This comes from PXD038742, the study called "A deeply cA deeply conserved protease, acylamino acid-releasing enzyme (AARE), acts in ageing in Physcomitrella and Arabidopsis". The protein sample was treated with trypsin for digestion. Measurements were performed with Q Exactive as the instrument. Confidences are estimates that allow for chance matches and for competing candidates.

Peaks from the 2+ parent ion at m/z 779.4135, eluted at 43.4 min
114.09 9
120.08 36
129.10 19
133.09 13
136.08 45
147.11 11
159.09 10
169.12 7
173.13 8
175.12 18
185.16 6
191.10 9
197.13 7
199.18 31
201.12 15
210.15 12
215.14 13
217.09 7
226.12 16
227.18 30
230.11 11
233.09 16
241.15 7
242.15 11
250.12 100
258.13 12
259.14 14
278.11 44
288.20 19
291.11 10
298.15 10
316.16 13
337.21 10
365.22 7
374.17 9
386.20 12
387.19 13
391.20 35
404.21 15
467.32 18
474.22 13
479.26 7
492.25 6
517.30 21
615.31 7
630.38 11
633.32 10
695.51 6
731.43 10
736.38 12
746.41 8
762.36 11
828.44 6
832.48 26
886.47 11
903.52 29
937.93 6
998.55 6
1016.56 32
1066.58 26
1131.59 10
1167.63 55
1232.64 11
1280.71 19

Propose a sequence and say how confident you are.
NYITYATTLLQEK
Match confidence: very high, 99%

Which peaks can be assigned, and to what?
| m/z | ion |
|---|---|
| 250.12 | a2 |
| 1167.63 | y10 |
| 136.08 | immonium Y |
| 278.11 | b2 |
| 391.20 | b3 |
| 199.18 | LL-CO internal |
| 227.18 | LL internal |
| 903.52 | y8 |
| 1066.58 | y9 |
| 832.48 | y7 |
| 517.30 | y4 |
| 129.10 | y1-H2O |
| 1280.71 | y11 |
| 404.21 | y3 |
| 387.19 | y3-NH3 |
| 215.14 | IT internal |
| 386.20 | y3-H2O |
| 630.38 | y5 |
| 147.11 | y1 |
| 731.43 | y6 |
| 374.17 | b3-NH3 |
| 197.13 | IT-H2O internal |
| 492.25 | b4 |

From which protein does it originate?
DNA/RNA-binding protein Alba-like domain-containing protein (LOC112273641, A0A2K1IV72, Physcomitrium patens), residues 31 to 43.

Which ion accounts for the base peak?
The peak at m/z 250.12 belongs to a2, i.e. the first 2 residues (NY), charge 1+, minus CO.